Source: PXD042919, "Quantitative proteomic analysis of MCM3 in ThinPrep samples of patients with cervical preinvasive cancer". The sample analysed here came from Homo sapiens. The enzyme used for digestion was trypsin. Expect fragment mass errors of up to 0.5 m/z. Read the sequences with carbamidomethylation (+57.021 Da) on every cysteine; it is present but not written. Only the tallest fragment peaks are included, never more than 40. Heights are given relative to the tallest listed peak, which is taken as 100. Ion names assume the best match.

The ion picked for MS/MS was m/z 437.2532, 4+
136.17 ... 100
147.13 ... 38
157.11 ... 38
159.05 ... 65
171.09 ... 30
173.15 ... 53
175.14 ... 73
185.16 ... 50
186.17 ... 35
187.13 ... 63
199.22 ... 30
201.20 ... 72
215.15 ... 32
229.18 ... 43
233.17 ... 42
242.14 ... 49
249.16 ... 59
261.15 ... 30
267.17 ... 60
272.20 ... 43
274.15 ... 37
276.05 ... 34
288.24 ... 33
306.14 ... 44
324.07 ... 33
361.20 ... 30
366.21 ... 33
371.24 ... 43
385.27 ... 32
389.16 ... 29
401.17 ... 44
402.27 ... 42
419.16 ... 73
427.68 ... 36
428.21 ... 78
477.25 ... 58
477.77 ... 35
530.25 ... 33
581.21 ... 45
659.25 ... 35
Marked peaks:
y1	175.14
b2	201.20
b4	371.24
y1-H2O	157.11
a2	173.15
y2 or b3	272.20
Matches:
1. (ac)-ASAVSPANLPAVLLQPR, tentative